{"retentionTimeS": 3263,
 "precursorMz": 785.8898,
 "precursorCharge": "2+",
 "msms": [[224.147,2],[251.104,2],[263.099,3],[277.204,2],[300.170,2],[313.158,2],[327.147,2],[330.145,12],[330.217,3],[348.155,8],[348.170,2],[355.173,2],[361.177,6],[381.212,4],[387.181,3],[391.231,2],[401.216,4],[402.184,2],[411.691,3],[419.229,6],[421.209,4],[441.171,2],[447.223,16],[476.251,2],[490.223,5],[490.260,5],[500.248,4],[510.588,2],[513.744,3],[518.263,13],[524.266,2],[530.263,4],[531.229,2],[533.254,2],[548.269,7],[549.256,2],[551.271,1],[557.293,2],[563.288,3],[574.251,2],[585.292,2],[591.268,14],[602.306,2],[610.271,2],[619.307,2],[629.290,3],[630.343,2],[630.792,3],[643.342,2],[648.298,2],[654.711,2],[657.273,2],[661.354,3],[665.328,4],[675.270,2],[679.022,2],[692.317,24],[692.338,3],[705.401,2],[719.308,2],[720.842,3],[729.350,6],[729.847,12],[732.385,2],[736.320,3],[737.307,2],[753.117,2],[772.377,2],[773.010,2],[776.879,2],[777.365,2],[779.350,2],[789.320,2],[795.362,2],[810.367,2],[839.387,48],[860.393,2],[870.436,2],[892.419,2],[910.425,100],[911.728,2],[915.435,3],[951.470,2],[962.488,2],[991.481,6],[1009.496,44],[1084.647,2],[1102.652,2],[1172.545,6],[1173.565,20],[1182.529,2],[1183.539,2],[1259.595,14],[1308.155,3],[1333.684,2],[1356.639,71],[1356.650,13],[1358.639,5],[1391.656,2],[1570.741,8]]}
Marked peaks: {"251.104": "SY internal", "330.145": "PSY-H2O internal", "348.155": "PSY internal", "361.177": "y3+", "381.212": "b4-H2O+", "411.691": "y7-NH3++", "419.229": "VAFT internal", "421.209": "SYVA internal", "447.223": "PSYV internal", "490.223": "y4+", "518.263": "PSYVA internal", "574.251": "y5-NH3+", "591.268": "y5+", "643.342": "b6-H2O+", "661.354": "b6+", "665.328": "PSYVAF internal", "692.317": "y6+", "720.842": "y13-NH3++", "729.350": "y13++", "732.385": "b7+", "776.879": "prec-H2O++", "777.365": "prec-NH3++", "839.387": "y7+", "892.419": "y8-H2O+", "910.425": "y8+", "962.488": "b9-H2O+", "991.481": "y9-H2O+", "1009.496": "y9+", "1172.545": "y10+", "1259.595": "y11+", "1356.639": "y12+"}
Peptide: ITPSYVAFTTEGER, 99%
Modifications: none
Monoisotopic mass: 1569.7675 Da
Explained intensity: 68%
Neutral mass: 1569.765 Da
Order not fixed by the main ion series: G12-R14

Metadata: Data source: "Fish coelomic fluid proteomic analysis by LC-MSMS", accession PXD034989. The peptides come from proteins digested with trypsin. Acquired on timsTOF Pro.